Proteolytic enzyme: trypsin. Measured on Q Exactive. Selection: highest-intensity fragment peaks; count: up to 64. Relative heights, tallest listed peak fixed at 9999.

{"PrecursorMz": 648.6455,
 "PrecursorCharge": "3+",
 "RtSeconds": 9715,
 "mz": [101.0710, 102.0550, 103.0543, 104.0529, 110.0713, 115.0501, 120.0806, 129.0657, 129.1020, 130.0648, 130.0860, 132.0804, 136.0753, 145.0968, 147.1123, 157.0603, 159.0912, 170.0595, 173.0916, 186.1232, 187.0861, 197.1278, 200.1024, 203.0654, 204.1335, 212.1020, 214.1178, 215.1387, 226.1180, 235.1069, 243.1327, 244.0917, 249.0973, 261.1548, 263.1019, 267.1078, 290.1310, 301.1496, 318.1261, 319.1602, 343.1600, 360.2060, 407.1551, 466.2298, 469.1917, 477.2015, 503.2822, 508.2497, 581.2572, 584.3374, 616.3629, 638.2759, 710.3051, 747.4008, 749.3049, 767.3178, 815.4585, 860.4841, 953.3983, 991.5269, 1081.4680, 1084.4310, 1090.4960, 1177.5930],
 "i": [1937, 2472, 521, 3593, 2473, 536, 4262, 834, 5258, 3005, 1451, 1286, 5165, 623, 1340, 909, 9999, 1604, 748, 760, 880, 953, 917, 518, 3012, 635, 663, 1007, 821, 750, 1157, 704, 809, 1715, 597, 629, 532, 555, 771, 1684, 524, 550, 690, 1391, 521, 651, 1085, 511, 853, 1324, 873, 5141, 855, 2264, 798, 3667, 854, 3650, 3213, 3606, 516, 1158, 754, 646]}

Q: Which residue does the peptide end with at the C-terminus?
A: K (lysine).

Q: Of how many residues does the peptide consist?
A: 16 amino acid residues.

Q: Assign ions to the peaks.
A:
ion	m/z
immonium E	102.0550
immonium M	104.0529
immonium F	120.0806
y(1)-H2O	129.1020
y(1)-NH3	130.0860
immonium Y	136.0753
y(1)	147.1123
immonium W	159.0912
y(2)-H2O	186.1232
y(2)	204.1335
internal VN	214.1178
internal DF-CO	235.1069
internal NE	244.0917
internal DF	263.1019
internal MW-CO	290.1310
y(3)-H2O	301.1496
internal MW	318.1261
y(3)	319.1602
internal VNE	343.1600
internal NEY	407.1551
y(4)	466.2298
y(8)++	477.2015
y(5)	581.2572
b(5)	584.3374
y(6)	638.2759
b(6)	747.4008
y(7)-H2O	749.3049
y(7)	767.3178
b(7)	860.4841
y(8)	953.3983
b(8)	991.5269
y(9)	1084.4310
b(9)	1177.5930

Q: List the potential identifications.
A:
- KLVNEYLMWEGDFDGK	0.99
Probably co-isolated: SDIQHELEELNDRLDEQGGATAAQIEINK, 5+, precursor 648.12. Ions: b(2) 203.0654, y(2) 261.1548, y(4) 503.2822, y(5) 616.3629, b(6) 710.3051, y(7) 815.4585